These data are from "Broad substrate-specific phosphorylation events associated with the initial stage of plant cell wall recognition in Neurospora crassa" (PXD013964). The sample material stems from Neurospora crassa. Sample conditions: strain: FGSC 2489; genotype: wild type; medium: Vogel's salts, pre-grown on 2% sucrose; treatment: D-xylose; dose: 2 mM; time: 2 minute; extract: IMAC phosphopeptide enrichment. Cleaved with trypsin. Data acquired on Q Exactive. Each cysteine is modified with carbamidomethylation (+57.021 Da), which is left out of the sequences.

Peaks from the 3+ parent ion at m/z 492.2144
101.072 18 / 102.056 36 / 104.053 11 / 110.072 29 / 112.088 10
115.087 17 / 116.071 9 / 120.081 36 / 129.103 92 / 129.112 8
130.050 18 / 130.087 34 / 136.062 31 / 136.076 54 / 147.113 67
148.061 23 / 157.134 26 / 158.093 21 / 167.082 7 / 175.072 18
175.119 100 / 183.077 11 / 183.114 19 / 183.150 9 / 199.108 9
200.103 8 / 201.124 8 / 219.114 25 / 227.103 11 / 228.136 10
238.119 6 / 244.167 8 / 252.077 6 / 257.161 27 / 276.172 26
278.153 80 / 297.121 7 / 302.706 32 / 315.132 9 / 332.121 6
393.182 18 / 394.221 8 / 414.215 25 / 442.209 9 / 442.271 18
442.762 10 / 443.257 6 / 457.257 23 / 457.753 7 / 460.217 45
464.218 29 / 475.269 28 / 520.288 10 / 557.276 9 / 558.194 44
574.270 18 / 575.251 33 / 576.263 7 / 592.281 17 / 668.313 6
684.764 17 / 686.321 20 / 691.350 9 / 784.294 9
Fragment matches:
  147.11 y1+ +K
  278.15 y2+ +M
  393.18 y3+ +D
  464.22 y4+ +A
  592.28 y5+ +Q
  691.35 y6+ +V
  276.17 b2+ +KF
  558.19 b4+ +S[+79.9663]D
  784.29 b6+ +PE
  129.10 y1-H2O+
  130.09 y1-NH3+
  574.27 y5-H2O+
  575.25 y5-NH3+
  460.22 b4-H3PO4+
  557.28 b5-H3PO4+
  686.32 b6-H3PO4+
  315.13 internal QAD
  101.07 Imm-Q
  102.06 Imm-E
  104.05 Imm-M
  120.08 Imm-F
First choice: KFS[+79.9663]DPEVQADMK (very high)
Mods: phosphorylation on S3; Mass error: +0.2 ppm; Bond coverage: 8 of 11; Protein: Heat shock 70 kDa protein (hsps-1, Q01233); Location: 75-86; Precursor neutral mass: 1473.621 Da